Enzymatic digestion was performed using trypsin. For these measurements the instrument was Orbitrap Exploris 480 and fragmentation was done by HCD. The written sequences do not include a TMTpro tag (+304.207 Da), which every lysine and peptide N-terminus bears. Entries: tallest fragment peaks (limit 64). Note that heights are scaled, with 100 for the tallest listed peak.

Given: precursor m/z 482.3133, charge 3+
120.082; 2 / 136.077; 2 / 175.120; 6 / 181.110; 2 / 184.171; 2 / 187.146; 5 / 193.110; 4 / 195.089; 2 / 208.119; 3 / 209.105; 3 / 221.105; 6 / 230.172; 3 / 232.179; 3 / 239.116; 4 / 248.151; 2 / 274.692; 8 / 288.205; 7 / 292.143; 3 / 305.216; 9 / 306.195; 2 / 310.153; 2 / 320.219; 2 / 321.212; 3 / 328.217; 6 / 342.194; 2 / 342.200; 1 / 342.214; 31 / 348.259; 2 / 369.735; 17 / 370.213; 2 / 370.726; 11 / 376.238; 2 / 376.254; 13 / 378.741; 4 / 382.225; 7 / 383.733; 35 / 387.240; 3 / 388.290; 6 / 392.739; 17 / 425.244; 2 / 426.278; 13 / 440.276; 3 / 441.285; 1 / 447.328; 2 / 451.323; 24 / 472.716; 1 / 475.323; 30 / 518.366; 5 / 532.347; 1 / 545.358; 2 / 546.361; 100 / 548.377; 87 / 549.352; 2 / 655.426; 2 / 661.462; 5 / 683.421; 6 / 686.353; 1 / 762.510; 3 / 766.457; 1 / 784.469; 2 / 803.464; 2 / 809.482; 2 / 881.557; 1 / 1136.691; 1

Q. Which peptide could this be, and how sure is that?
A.
1) AVAHTLPK (0.99)

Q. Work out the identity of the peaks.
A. 451.32 -> y1, 548.38 -> y2, 274.69 -> y2++, 661.46 -> y3, 762.51 -> y4, 376.25 -> b1, 475.32 -> b2, 546.36 -> b3, 683.42 -> b4, 342.21 -> b4++, 784.47 -> b5, 392.74 -> b5++, 881.56 -> y5-H2O, 441.29 -> y5-H2O++, 766.46 -> b5-H2O, 383.73 -> b5-H2O++, 440.28 -> b6-H2O++, 348.26 -> a1, 447.33 -> a2, 518.37 -> a3, 655.43 -> a4, 181.11 -> int AH-CO, 209.11 -> int AH, 221.11 -> int HT-H2O, 239.12 -> int HT, 292.14 -> int AHT-H2O, 310.15 -> int AHT, 305.22 -> intact tag

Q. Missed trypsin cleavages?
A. No.

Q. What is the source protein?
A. Pogo transposable element with ZNF domain (Pogz, Q8BZH4), residues 1084 to 1091.